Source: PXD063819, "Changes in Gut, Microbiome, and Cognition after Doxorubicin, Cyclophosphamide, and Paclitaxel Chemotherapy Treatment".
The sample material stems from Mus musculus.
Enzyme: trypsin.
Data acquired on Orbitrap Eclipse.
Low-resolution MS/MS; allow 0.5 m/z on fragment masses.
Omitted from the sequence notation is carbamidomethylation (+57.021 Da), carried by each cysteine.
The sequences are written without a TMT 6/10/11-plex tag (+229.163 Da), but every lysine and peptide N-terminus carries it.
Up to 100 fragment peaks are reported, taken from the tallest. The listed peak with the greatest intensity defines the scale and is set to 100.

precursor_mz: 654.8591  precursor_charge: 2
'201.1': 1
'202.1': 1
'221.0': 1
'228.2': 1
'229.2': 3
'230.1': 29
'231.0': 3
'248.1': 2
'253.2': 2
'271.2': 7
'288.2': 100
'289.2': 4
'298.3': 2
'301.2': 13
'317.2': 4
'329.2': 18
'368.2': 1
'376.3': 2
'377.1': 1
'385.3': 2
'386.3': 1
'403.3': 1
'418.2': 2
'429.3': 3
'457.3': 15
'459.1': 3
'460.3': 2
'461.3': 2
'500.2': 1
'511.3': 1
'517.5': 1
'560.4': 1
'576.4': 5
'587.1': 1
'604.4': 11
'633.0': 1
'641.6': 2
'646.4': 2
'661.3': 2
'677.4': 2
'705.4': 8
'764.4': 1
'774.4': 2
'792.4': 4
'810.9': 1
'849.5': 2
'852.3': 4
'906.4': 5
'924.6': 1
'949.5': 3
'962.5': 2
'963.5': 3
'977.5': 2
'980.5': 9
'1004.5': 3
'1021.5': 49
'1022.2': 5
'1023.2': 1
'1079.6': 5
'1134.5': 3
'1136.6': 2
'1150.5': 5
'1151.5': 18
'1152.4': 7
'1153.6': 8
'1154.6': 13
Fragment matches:
y(2)+ 288.2
y(7)+ 852.3
y(8)+ 980.5
b(1)+ 329.2
b(2)+ 457.3
b(5)+ 792.4
b(6)+ 906.4
b(7)+ 1021.5
b(8)+ 1134.5
y(2)-NH3+ 271.2
y(8)-H2O+ 962.5
y(8)-NH3+ 963.5
b(7)-NH3+ 1004.5
a(1)+ 301.2
a(2)+ 429.3
a(3)+ 576.4
b(3)+ or y(5)+ 604.4
y(6)+ or b(4)+ 705.4
Match: VQFTSNDIR - almost certain
Chemical formula: C54[13C]4H94N15[15N]O18 | Error: -0.0 ppm | Intensity explained: 62% | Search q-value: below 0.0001 | Precursor neutral mass: 1307.704 Da | Order taken from the database: F3-S5